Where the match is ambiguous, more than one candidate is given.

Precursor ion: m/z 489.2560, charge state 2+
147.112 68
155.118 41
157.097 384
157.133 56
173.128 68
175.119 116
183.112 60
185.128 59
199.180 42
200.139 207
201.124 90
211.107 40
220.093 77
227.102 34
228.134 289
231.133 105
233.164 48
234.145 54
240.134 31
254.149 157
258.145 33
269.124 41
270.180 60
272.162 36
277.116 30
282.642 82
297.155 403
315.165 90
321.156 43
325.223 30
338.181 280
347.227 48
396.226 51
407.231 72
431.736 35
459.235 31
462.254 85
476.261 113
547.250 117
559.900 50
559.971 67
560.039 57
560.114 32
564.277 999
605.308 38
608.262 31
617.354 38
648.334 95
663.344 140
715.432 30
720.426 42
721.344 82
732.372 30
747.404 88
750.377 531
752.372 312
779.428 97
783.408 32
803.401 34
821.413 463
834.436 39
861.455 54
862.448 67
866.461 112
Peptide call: [+43.0058]-LASVPEYR, probability 0.99
PTMs: carbamylation on the N-terminus
Theoretical neutral mass: 976.4978 Da
Precursor mass error: -0.4 ppm
Bond coverage: 6 of 7
From protein: Forkhead box protein K1 (FOXK1, P85037)
Residues: 457-464
Protein's organism: Homo sapiens
Neutral mass: 976.497 Da
Order taken from the database: P5-E6
Assignments: {"b1": 157.097, "y1": 175.119, "a2": 200.139, "int. PE": 227.102, "b2": 228.134, "int. ASV-H2O": 240.134, "int. ASV": 258.145, "y4++": 282.642, "b3-H2O": 297.155, "b3": 315.165, "y2-NH3": 321.156, "y2": 338.181, "b4-H2O": 396.226, "y4-NH3": 547.250, "y4": 564.277, "y5": 663.344, "y6-H2O": 732.372, "y6": 750.377, "y7": 821.413}

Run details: Sample origin: Homo sapiens. Conditions of this sample: strain: NB4; material: cells; medium: RPMI-1640; method: label-free nanoLC-MS/MS, Q Exactive, Top10 HCD. Protein cleavage by trypsin. Precursors were fragmented using HCD.